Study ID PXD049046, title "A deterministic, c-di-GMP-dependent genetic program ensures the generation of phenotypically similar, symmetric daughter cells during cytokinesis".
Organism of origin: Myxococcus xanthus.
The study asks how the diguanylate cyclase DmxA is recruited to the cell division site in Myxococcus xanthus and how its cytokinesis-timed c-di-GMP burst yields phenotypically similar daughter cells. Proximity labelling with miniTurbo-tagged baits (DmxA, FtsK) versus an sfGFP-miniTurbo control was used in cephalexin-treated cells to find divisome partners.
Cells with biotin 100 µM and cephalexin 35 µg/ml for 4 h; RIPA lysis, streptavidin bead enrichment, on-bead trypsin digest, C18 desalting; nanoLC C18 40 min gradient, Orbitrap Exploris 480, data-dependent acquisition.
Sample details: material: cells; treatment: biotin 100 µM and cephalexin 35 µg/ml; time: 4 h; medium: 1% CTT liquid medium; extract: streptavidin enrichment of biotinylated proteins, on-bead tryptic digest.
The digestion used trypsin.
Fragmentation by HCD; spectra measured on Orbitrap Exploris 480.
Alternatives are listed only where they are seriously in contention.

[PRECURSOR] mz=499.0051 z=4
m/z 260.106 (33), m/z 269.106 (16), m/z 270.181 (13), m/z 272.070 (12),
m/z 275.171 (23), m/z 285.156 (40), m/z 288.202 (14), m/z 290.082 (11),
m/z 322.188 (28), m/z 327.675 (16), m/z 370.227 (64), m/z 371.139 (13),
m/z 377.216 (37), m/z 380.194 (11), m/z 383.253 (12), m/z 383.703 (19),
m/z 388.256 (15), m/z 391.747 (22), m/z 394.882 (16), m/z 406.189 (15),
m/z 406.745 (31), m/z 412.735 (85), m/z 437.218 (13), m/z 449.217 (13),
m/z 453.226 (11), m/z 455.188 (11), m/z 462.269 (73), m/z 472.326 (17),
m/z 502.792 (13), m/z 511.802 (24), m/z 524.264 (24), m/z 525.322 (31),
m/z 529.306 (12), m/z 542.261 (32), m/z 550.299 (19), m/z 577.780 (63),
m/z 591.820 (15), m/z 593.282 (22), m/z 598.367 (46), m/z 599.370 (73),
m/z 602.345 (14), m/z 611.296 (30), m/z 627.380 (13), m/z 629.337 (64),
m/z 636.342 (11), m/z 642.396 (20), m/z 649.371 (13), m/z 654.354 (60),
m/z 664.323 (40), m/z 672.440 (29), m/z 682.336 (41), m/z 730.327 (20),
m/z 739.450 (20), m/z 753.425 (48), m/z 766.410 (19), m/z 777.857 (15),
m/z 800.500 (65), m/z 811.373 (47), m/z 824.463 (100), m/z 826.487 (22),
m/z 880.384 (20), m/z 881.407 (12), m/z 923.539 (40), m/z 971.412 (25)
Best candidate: LAHMASAEC(cam)VVAVEHIAGK 0.99
Formula: C85H141N25O26S2
Theoretical neutral mass: 1991.9921 Da
Error: -0.4 ppm
Intensity explained: 53%
Bonds covered: 14 of 18
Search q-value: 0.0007
Neutral mass: 1991.991 Da
Peptide ends: one end was not made by the enzyme
Assigned peaks:
275.17: y(3) +AGK
388.26: y(4) +I
525.32: y(5) +H
654.35: y(6) +E
753.43: y(7) +V
377.22: y(7)²⁺
824.46: y(8) +A
412.74: y(8)²⁺
923.54: y(9) +V
462.27: y(9)²⁺
511.80: y(10)²⁺ +V
591.82: y(11)²⁺ +C(cam)
394.88: y(11)³⁺
322.19: b(3) +LAH
453.23: b(4) +M
524.26: b(5) +A
611.30: b(6) +S
682.34: b(7) +A
811.37: b(8) +E
406.19: b(8)²⁺
971.41: b(9) +C(cam)
636.34: y(6)-H2O
502.79: y(10)-H2O²⁺
593.28: b(6)-H2O
664.32: b(7)-H2O
260.11: internal C(cam)V
269.11: internal HM
270.18: internal VVA
272.07: internal EC(cam)-H2O
290.08: internal EC(cam)
380.19: internal EHI